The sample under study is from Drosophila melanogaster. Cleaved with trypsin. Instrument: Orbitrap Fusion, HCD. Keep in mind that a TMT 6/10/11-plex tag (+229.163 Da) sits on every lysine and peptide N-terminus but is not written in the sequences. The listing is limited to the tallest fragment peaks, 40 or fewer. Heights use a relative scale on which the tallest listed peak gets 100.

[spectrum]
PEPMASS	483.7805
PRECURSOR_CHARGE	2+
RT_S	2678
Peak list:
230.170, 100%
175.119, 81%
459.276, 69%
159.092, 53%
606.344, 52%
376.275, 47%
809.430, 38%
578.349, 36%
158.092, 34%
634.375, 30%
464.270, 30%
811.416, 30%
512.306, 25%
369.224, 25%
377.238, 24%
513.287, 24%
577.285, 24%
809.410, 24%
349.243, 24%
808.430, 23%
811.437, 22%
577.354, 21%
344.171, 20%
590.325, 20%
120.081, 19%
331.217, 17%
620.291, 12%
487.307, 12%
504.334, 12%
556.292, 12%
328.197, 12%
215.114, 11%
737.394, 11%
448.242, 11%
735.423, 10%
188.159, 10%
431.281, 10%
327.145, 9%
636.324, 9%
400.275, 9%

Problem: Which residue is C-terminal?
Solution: Arginine, written R.

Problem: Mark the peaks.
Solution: [(120.081, "imm. F"), (158.092, "y1-NH3"), (175.119, "y1"), (215.114, "y2-NH3"), (230.170, "intact tag"), (349.243, "a1"), (377.238, "b1"), (464.270, "b2"), (577.354, "b3"), (590.325, "y6"), (634.375, "b4"), (735.423, "b5")]

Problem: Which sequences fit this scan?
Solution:
#1 FSLGTGR (0.99)

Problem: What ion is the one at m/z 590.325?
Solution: m/z 590.325 = y6; the last 6 residues (SLGTGR), charge 1+.